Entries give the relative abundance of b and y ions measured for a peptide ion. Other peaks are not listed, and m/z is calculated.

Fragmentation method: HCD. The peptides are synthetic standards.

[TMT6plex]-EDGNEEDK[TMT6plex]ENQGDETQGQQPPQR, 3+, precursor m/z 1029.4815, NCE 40
pk 175.119 34 y1
pk 303.178 4 y2
pk 359.213 27 b1
pk 400.230 17 y3
pk 474.240 77 b2
pk 497.283 100 y4
pk 531.261 8 b3
pk 625.342 15 y5
pk 645.304 15 b4
pk 688.341 8 b8++
pk 752.862 12 b9++
pk 753.400 10 y6
pk 774.347 21 b5
pk 809.883 9 b10++
pk 810.422 30 y7
pk 873.913 9 b11++
pk 902.424 10 b12++
pk 903.389 16 b6
pk 938.480 11 y8
pk 959.937 30 b13++
pk 1018.416 58 b7
pk 1024.458 9 b14++
pk 1035.014 14 y16++
pk 1039.528 22 y9
pk 1074.982 4 b15++
pk 1092.528 3 y17++
pk 1139.011 4 b16++
pk 1167.522 4 b17++
pk 1168.571 53 y10
pk 1231.551 7 b18++
pk 1283.597 7 y11
pk 1295.581 2 b19++
pk 1307.102 6 y21++
pk 1340.619 23 y12
pk 1364.616 3 y22++
pk 1456.663 4 b22++
pk 1468.677 7 y13
pk 1504.717 3 b9
pk 1582.720 14 y14
pk 1711.763 7 y15

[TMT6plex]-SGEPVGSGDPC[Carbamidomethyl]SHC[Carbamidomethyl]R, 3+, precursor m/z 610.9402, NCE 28
pk 175.119 7 y1
pk 236.608 2 y3++
pk 280.124 1 y4++
pk 317.202 2 b1
pk 335.150 9 y2
pk 360.139 4 y5++
pk 374.224 4 b2
pk 408.666 90 y6++
pk 466.179 5 y7++
pk 472.209 8 y3
pk 494.690 4 y8++
pk 503.266 100 b3
pk 538.206 6 y9++
pk 559.241 19 y4
pk 566.717 9 y10++
pk 600.319 15 b4
pk 664.777 3 y12++
pk 699.387 31 b5
pk 719.271 19 y5
pk 756.409 18 b6
pk 816.324 77 y6
pk 843.441 5 b7
pk 900.462 4 b8
pk 931.351 5 y7
pk 988.372 9 y8
pk 1015.489 40 b9
pk 1075.404 7 y9
pk 1132.426 26 y10
pk 1231.494 2 y11

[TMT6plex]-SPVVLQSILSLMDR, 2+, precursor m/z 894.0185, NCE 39
pk 175.119 73 y1
pk 317.202 100 b1
pk 513.323 42 b3
pk 534.270 7 y4
pk 612.392 53 b4
pk 621.302 15 y5
pk 725.476 26 b5
pk 734.387 8 y6
pk 853.534 18 b6
pk 934.503 34 y8
pk 940.567 19 b7
pk 1062.561 22 y9
pk 1175.645 28 y10
pk 1274.714 23 y11
pk 1470.835 66 y13

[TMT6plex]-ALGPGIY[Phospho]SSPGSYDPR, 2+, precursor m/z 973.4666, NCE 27
pk 175.119 2 y1
pk 272.172 100 y2
pk 301.207 5 b1
pk 414.291 9 b2
pk 471.313 7 b3
pk 625.387 1 b5
pk 738.471 2 b6
pk 791.368 3 y7
pk 981.501 1 b7
pk 1155.565 2 b9
pk 1475.620 2 y13
pk 1532.642 2 y14
pk 1645.726 1 y15
pk 1674.761 25 b14

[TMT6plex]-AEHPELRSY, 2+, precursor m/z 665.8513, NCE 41
pk 182.081 7 y1
pk 269.113 7 y2
pk 301.207 29 b1
pk 332.684 4 b4++
pk 397.206 35 b5++
pk 425.214 8 y3
pk 430.250 82 b2
pk 453.748 6 b6++
pk 531.798 6 b7++
pk 538.298 60 y4
pk 567.309 100 b3
pk 575.314 2 b8++
pk 664.362 5 b4
pk 667.341 3 y5
pk 764.394 46 y6
pk 793.404 23 b5
pk 901.453 43 y7
pk 906.488 5 b6
pk 1030.495 11 y8

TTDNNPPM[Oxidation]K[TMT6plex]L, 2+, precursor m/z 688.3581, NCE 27
pk 203.103 4 b2
pk 318.130 2 b3
pk 415.754 100 y5++
pk 432.173 8 b4
pk 472.775 8 y6++
pk 489.360 8 y2
pk 529.797 3 y7++
pk 546.215 27 b5
pk 587.310 5 y8++
pk 622.811 8 b9++
pk 636.395 4 y3
pk 643.268 4 b6
pk 733.448 32 y4
pk 830.501 94 y5
pk 944.544 8 y6

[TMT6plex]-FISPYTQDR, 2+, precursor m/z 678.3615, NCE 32
pk 175.119 100 y1
pk 290.146 5 y2
pk 377.239 76 b1
pk 390.188 1 y6++
pk 418.204 5 y3
pk 490.246 2 y8++
pk 490.323 53 b2
pk 519.252 7 y4
pk 577.355 74 b3
pk 682.315 4 y5
pk 779.368 43 y6
pk 837.471 38 b5
pk 866.400 61 y7
pk 938.518 22 b6
pk 979.484 60 y8
pk 1066.577 6 b7
pk 1181.604 51 b8

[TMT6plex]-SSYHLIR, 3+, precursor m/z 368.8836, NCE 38
pk 175.119 95 y1
pk 269.677 32 y4++
pk 288.203 47 y2
pk 352.682 5 b4++
pk 401.287 100 y3
pk 404.234 73 b2
pk 538.346 29 y4
pk 567.298 12 b3
pk 701.409 3 y5
pk 704.357 3 b4

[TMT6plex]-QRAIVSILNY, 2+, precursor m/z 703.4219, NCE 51
pk 182.081 40 y1
pk 296.124 12 y2
pk 358.229 100 b1
pk 399.263 32 b5++
pk 442.779 56 b6++
pk 514.330 88 b2
pk 585.367 56 b3
pk 698.451 68 b4
pk 797.519 48 b5
pk 884.552 68 b6
pk 997.636 8 b7

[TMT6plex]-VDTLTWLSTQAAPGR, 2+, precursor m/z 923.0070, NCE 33
pk 175.119 15 y1
pk 232.140 2 y2
pk 329.193 46 y3
pk 329.239 46 b1
pk 400.230 17 y4
pk 444.266 100 b2
pk 471.267 10 y5
pk 545.313 28 b3
pk 599.326 7 y6
pk 658.397 31 b4
pk 700.374 8 y7
pk 701.378 2 y13++
pk 759.445 28 b5
pk 787.406 25 y8
pk 900.490 25 y9
pk 945.524 15 b6
pk 1058.608 15 b7
pk 1086.569 16 y10
pk 1145.640 4 b8
pk 1187.617 20 y11
pk 1246.688 1 b9
pk 1300.701 8 y12
pk 1401.749 21 y13
pk 1445.784 5 b11
pk 1516.821 21 b12
pk 1670.895 1 b14

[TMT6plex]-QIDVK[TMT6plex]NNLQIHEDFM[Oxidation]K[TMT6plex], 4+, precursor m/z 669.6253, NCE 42
pk 120.081 13 F immonium
pk 262.159 1 y2++
pk 335.693 2 y3++
pk 358.229 43 b1
pk 376.276 48 y1
pk 471.313 15 b2
pk 521.837 48 b5++
pk 523.311 6 y2
pk 526.258 3 y6++
pk 578.858 39 b6++
pk 586.340 58 b3
pk 588.017 2 b11+++
pk 631.032 2 b12+++
pk 635.880 100 b7++
pk 669.374 11 b13+++
pk 670.380 9 y3
pk 685.408 12 b4
pk 692.422 49 b8++
pk 756.451 78 b9++
pk 767.409 1 b15+++
pk 785.406 4 y4
pk 812.993 13 b10++
pk 914.449 3 y5
pk 1051.508 1 y6

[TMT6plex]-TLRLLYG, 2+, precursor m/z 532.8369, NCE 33
pk 239.103 100 y2
pk 331.218 17 b1
pk 352.187 5 y3
pk 357.247 28 b4++
pk 413.789 63 b5++
pk 444.302 10 b2
pk 495.321 92 b6++
pk 600.403 5 b3
pk 621.372 4 y5
pk 734.456 17 y6
pk 826.571 9 b5